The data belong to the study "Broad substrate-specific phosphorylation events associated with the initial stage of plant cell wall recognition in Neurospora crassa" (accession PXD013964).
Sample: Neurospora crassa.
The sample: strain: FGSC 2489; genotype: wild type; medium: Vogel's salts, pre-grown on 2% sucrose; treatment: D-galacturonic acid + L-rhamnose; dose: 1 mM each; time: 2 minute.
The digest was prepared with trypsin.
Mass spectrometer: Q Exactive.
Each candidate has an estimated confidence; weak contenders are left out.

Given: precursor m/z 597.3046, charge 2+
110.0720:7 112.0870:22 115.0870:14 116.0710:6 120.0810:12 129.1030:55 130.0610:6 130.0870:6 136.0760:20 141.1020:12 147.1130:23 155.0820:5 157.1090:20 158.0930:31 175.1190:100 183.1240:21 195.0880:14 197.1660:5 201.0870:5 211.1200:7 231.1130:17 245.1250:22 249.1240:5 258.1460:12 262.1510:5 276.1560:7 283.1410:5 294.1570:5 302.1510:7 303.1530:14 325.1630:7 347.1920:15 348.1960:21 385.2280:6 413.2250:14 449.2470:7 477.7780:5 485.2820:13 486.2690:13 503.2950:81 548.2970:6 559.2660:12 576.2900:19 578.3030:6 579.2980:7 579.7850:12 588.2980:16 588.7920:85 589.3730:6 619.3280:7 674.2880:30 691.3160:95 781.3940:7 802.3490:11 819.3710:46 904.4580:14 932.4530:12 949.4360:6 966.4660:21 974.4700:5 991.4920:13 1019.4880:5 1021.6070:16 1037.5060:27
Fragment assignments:
mz,ion
112.0870,immonium R-17
136.0760,immonium Y
157.1090,y1-18
158.0930,y1-17
175.1190,y1
211.1200,b2-17
245.1250,y2-17
262.1510,y2
325.1630,b3-17
385.2280,a4
413.2250,b4
485.2820,y4-18
486.2690,y4-17
503.2950,y4
548.2970,a5
559.2660,b5-17
576.2900,b5
588.2980,parent-18^2
588.7920,parent-17^2
674.2880,b6-17
691.3160,b6
781.3940,y6
802.3490,b7-17
819.3710,b7
904.4580,a8
932.4530,b8
949.4360,y8-17
966.4660,y8
991.4920,a9
1019.4880,b9
1037.5060,y9
Top candidate: RANAYDQLSR
Match probability: 99%
Lower-ranked matches: nothing close
Chemical formula: C49H80N18O17 | From protein: Mitochondrial import receptor subunit tom70 (tom70, P23231) | Protein's organism: Neurospora crassa | Measured neutral mass: 1192.595 Da | Residues the ladder does not order: N3-A4